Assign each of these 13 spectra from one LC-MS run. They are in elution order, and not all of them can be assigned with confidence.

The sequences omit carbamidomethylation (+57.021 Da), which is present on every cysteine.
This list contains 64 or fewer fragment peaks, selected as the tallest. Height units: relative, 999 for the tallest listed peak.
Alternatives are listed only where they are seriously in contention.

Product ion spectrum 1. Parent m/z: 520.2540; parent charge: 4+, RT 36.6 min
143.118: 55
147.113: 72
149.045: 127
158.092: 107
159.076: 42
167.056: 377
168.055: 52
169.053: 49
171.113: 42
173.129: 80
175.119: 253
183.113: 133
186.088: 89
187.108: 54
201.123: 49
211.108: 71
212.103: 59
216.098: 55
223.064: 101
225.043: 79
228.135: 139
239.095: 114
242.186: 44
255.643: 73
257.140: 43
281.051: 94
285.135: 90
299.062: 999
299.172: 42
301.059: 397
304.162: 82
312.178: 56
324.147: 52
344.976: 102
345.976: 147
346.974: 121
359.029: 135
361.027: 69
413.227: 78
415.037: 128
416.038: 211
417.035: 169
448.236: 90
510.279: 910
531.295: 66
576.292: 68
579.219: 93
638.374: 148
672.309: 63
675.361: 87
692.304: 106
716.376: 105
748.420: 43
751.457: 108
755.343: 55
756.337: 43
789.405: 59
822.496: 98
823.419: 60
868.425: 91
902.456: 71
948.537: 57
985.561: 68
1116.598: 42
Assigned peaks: [(510.279, "y4"), (175.119, "y1"), (638.374, "y5"), (228.135, "b2"), (751.457, "y6"), (158.092, "y1-NH3"), (822.496, "y7"), (413.227, "y3"), (255.643, "y4^2"), (211.108, "b2-NH3"), (985.561, "y8"), (312.178, "y2"), (1116.598, "y9"), (299.172, "b3")]
Leading candidate: LNAM(ox)YDHTMYALKPTHR
Posterior probability: 0.75
Lower-ranked matches: LNAMYDHTM(ox)YALKPTHR [0.20]

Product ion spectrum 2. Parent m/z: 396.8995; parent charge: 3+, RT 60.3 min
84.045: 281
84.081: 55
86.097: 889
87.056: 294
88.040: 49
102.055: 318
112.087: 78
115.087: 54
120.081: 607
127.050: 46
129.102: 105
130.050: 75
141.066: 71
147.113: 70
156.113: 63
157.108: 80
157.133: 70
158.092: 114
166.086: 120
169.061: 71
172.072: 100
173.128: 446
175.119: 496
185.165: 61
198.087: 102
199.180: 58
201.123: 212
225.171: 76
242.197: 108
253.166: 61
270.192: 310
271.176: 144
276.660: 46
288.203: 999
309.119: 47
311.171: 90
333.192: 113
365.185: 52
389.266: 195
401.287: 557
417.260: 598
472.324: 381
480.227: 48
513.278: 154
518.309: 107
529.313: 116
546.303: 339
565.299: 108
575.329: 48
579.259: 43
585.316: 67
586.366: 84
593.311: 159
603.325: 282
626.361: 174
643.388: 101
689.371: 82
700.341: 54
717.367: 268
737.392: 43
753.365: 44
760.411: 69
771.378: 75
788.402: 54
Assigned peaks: [(288.203, "y2"), (86.097, "imm. L/I"), (401.287, "y3"), (175.119, "y1"), (472.324, "y4"), (270.192, "y2-H2O"), (717.367, "b7"), (271.176, "y2-NH3"), (158.092, "y1-NH3"), (689.371, "a7"), (157.108, "y1-H2O"), (112.087, "imm. R-NH3"), (771.378, "b8-NH3"), (760.411, "a8"), (788.402, "b8"), (700.341, "b7-NH3")]
Leading candidate: MLRSAASALLR
Posterior probability: 0.65

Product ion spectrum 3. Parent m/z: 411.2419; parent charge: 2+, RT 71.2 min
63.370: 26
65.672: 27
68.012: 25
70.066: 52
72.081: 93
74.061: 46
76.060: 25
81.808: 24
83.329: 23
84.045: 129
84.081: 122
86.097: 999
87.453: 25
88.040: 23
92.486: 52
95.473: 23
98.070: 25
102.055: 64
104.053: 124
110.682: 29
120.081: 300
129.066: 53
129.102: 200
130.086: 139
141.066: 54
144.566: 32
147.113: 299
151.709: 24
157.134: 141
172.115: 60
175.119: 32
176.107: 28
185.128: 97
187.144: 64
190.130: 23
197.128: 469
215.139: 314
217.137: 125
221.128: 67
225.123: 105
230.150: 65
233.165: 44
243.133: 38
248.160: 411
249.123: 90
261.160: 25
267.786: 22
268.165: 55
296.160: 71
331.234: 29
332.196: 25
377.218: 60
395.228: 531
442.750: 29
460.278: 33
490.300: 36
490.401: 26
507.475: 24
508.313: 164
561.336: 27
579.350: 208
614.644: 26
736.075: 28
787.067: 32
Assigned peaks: [(86.097, "imm. L/I"), (395.228, "y3"), (248.160, "y2"), (215.139, "a2"), (120.081, "imm. F"), (147.113, "y1"), (579.350, "y5"), (129.102, "y1-H2O"), (508.313, "y4"), (157.134, "internal LA-CO"), (130.086, "y1-NH3"), (84.045, "imm. E-H2O"), (84.081, "imm. K-NH3"), (225.123, "b2-H2O"), (185.128, "internal LA"), (249.123, "internal FT"), (296.160, "b3-H2O"), (221.128, "internal FT-CO"), (230.150, "y2-H2O"), (102.055, "a1"), (377.218, "y3-H2O"), (74.061, "imm. T"), (233.165, "internal LF-CO"), (243.133, "b2"), (490.300, "y4-H2O"), (561.336, "y5-H2O"), (332.196, "internal ALF"), (261.160, "internal LF")]
Leading candidate: ELALFTK
Posterior probability: 0.90

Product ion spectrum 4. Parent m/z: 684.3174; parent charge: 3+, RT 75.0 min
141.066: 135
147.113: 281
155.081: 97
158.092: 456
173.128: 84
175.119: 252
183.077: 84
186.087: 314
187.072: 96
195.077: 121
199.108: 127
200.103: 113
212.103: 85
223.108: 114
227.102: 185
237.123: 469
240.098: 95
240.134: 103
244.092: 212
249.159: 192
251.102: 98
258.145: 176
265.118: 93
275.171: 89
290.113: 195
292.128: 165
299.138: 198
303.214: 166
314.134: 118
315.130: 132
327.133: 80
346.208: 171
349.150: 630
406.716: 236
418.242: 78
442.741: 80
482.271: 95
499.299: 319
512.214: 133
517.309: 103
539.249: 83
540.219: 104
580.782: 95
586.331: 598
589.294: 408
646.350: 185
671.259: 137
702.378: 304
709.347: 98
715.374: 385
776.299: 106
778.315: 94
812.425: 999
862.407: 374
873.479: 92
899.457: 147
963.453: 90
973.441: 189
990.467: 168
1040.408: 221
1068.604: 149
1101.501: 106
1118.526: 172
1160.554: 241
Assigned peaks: none
Leading candidate: no peptide assigned

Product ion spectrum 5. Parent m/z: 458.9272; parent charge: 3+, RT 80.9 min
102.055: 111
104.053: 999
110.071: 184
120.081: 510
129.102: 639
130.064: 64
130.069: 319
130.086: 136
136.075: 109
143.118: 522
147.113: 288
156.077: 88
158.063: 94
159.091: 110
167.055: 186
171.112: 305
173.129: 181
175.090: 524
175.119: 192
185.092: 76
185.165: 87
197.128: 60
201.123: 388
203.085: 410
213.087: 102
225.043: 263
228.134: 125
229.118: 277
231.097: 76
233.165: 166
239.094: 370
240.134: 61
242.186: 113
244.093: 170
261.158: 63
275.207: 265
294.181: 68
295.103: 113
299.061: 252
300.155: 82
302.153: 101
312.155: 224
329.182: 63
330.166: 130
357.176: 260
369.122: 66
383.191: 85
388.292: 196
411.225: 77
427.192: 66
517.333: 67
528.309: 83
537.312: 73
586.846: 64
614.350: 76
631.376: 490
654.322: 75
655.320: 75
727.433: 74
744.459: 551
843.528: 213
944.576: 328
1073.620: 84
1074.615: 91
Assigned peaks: none
Leading candidate: unassigned

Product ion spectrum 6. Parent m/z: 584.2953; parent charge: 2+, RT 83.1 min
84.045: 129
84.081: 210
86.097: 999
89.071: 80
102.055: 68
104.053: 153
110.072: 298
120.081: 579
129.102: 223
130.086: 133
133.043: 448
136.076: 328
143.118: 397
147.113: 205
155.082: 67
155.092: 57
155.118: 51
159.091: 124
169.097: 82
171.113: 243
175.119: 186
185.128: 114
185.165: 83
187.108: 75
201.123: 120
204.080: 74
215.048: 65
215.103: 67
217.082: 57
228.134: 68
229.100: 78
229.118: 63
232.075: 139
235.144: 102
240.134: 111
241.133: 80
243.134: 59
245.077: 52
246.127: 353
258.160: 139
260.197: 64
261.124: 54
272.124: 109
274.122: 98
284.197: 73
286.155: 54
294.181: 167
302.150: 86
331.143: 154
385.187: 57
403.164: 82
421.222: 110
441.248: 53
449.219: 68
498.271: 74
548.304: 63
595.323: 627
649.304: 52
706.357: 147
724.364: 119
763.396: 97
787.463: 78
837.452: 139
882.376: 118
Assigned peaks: none
Leading candidate: unidentified

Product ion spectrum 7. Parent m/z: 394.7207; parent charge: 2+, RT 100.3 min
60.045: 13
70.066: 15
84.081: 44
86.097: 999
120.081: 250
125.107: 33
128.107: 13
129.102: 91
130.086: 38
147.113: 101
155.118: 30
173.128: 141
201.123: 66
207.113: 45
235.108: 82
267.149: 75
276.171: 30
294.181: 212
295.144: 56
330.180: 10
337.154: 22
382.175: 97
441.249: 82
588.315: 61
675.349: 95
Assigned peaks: [(86.097, "imm. L/I"), (173.128, "a2"), (147.113, "y1"), (675.349, "y6"), (129.102, "y1-H2O"), (201.123, "b2"), (588.315, "y5"), (84.081, "imm. K-NH3"), (130.086, "y1-NH3"), (70.066, "imm. P"), (60.045, "imm. S")]
Leading candidate: ISSAPWK
Posterior probability: 0.35

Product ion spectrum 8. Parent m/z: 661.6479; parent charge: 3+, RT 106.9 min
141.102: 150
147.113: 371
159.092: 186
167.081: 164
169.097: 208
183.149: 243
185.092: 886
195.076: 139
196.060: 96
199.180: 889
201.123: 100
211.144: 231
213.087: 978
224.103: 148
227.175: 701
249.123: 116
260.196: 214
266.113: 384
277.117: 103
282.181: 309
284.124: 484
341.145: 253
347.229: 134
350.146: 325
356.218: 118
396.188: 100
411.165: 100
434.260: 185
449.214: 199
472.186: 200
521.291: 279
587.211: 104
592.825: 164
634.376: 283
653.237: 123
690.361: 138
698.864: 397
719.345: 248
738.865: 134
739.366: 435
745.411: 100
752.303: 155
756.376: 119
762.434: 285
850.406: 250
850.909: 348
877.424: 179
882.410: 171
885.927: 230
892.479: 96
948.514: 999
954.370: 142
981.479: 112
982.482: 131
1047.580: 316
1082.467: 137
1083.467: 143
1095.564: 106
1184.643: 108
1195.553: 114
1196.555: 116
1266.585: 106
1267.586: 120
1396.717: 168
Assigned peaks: [(948.514, "y8"), (213.087, "b2"), (185.092, "a2"), (284.124, "b3"), (698.864, "y12^2"), (266.113, "b3-H2O"), (147.113, "y1"), (850.909, "y15^2 iso1"), (350.146, "internal PDH"), (1047.580, "y9"), (762.434, "y7"), (634.376, "y6"), (521.291, "y5"), (341.145, "b4"), (850.406, "y15^2"), (885.927, "y16^2"), (260.196, "y2"), (169.097, "internal PA"), (472.186, "b5"), (449.214, "internal PDHV"), (159.092, "imm. W"), (434.260, "y4"), (1396.717, "y12"), (592.825, "y10^2"), (141.102, "internal PA-CO"), (195.076, "b2-H2O"), (347.229, "y3"), (756.376, "y13^2"), (1184.643, "y10"), (587.211, "b6"), (745.411, "y7-NH3"), (201.123, "internal LS")]
Leading candidate: DPAGMDPDHVWQLSSSLK
Posterior probability: 0.99

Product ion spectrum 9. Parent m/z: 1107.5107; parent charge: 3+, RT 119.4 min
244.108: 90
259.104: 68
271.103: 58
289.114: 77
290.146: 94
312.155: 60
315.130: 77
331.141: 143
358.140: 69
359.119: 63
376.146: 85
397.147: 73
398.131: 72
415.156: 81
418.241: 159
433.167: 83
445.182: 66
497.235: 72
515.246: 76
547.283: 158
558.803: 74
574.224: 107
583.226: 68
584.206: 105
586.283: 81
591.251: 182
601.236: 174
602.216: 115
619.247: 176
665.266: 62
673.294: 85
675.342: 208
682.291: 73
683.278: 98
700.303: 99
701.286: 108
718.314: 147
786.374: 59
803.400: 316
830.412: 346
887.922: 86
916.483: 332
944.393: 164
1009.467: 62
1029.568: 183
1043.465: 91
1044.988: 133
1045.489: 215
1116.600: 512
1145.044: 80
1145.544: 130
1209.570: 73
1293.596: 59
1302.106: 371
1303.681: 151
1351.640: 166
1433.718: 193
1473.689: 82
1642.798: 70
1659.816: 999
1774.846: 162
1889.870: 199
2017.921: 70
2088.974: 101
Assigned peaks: none
Leading candidate: no peptide assigned

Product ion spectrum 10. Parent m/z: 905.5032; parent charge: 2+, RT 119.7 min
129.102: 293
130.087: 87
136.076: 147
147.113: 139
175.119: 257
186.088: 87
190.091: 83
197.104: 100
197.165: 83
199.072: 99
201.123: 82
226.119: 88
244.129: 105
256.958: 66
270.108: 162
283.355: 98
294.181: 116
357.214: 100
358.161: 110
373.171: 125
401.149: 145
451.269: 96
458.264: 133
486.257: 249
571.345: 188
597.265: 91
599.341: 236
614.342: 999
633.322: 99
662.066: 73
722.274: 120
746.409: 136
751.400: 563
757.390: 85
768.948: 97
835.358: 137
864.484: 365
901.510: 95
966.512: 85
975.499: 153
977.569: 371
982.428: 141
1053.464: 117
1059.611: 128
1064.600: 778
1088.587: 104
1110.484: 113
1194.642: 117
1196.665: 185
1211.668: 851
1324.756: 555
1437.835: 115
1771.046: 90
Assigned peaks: none
Leading candidate: unassigned

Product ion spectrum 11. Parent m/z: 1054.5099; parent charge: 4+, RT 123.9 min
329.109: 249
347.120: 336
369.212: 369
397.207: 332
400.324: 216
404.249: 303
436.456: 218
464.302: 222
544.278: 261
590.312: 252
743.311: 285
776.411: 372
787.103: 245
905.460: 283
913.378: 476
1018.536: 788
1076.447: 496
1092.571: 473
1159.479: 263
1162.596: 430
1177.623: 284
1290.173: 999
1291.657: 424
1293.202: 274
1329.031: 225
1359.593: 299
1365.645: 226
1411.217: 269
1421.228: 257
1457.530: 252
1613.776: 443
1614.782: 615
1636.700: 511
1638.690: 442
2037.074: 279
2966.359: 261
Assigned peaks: none
Leading candidate: unknown

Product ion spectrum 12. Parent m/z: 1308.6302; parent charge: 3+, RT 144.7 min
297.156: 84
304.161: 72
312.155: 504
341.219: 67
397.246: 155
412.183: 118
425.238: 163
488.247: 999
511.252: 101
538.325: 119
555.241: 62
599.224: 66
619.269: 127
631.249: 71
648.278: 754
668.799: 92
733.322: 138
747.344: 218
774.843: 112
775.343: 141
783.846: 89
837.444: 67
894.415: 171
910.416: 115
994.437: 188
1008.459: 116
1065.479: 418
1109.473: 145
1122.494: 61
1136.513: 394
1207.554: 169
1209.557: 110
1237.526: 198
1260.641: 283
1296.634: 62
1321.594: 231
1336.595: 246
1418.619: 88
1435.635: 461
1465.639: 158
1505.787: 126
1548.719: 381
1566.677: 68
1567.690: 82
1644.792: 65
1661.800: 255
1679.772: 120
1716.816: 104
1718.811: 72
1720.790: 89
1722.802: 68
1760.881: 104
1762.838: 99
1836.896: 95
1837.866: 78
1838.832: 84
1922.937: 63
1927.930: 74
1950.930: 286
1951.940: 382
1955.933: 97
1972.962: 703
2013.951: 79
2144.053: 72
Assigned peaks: none
Leading candidate: no confident match

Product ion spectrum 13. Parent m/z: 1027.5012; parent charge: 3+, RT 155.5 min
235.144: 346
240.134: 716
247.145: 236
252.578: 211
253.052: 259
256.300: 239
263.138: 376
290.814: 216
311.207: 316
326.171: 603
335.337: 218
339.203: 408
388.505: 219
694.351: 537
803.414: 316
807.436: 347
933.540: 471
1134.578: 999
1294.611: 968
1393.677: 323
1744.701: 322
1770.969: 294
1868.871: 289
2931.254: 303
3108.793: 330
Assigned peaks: none
Leading candidate: unidentified

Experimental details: The specimen is from Dicentrarchus labrax. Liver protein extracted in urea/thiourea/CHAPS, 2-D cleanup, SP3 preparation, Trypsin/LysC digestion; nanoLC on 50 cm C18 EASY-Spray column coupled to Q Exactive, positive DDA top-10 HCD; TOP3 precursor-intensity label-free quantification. Experimental condition: material: liver; time: 85 days of feeding. Proteins were digested with trypsin. The measurements were made on Q Exactive.